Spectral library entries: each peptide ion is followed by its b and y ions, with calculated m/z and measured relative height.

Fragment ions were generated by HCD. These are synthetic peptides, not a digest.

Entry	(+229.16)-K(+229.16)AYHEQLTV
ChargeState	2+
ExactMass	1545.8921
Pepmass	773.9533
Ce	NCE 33
Product m/z,I(rel),annotation
219.134,2,y2
479.797,18,b4 2+
544.319,46,b5 2+
587.428,4,b1
608.348,100,b6 2+
658.465,3,b2
664.890,62,b7 2+
715.414,24,b8 2+
726.378,2,y6
821.529,6,b3
958.587,5,b4
1087.630,4,b5

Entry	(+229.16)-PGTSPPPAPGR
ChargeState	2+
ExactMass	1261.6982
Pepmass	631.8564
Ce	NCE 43
Product m/z,I(rel),annotation
175.119,51,y1
232.140,3,y2
249.145,1,y5 2+
297.672,2,y6 2+
327.223,2,b1
329.193,38,y3
384.244,24,b2
400.230,5,y4
485.292,38,b3
497.283,20,y5
572.324,100,b4
594.336,25,y6
669.377,2,b5
691.389,53,y7
778.421,12,y8
879.468,4,y9
934.520,3,b8
936.490,7,y10

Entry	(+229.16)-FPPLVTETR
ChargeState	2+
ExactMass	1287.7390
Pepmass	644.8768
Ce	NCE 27
Product m/z,I(rel),annotation
175.119,10,y1
276.167,55,y2
377.239,100,b1
408.235,2,y7 2+
456.761,23,y8 2+
474.291,3,b2
506.257,2,y4
605.325,1,y5
684.428,5,b4
783.497,6,b5
815.462,5,y7
884.544,3,b6
912.515,65,y8
1013.587,20,b7
1114.635,3,b8

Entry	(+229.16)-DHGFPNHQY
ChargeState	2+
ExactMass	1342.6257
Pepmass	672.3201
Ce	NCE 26
Product m/z,I(rel),annotation
310.140,10,y2
345.197,10,b1
447.199,13,y3
449.224,6,b6 2+
482.256,9,b2
517.754,43,b7 2+
539.278,8,b3
581.783,100,b8 2+
658.294,23,y5
686.346,52,b4
783.399,3,b5
805.363,2,y6
862.384,4,y7
897.442,37,b6
999.443,11,y8
1034.500,29,b7

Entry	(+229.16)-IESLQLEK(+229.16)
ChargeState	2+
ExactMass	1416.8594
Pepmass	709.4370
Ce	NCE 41
Product m/z,I(rel),annotation
343.254,73,b1
376.276,88,y1
472.297,100,b2
505.318,47,y2
559.329,97,b3
618.402,47,y3
672.413,57,b4
746.461,27,y4
800.472,80,b5
859.545,11,y5
913.556,20,b6
946.577,18,y6
1042.598,16,b7
1075.620,15,y7

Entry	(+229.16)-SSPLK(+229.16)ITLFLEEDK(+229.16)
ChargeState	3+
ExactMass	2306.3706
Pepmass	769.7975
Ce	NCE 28
Product m/z,I(rel),annotation
317.202,11,b1
376.276,73,y1
404.234,13,b2
486.318,26,b5 2+
491.303,23,y2
505.274,2,y6 2+
542.860,42,b6 2+
593.384,59,b7 2+
620.345,36,y3
649.926,90,b8 2+
723.460,100,b9 2+
749.388,56,y4
780.002,96,b10 2+
844.524,44,b11 2+
862.472,30,y5
909.045,20,b12 2+
952.579,13,y12 2+
966.558,50,b13 2+
996.095,8,y13 2+
1009.540,27,y6
1084.713,3,b6
1122.624,10,y7
1223.672,7,y8

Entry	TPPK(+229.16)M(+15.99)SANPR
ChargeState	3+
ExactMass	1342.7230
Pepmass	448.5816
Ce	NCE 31
Product m/z,I(rel),annotation
175.119,8,y1
199.108,15,b2
272.172,4,y2
327.213,4,b4 2+
346.163,2,y6 2+
386.215,3,y3
457.252,6,y4
524.792,10,y7 2+
544.284,13,y5
573.319,100,y8 2+
621.845,5,y9 2+
691.319,4,y6

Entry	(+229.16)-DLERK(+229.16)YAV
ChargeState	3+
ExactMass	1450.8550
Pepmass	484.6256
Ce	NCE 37
Product m/z,I(rel),annotation
118.086,12,y1
189.123,12,y2
345.197,65,b1
372.216,19,b4 2+
433.276,26,y5 2+
458.281,49,b2
497.798,5,y6 2+
554.340,100,y7 2+
587.324,36,b3
709.445,14,y4
743.425,9,b4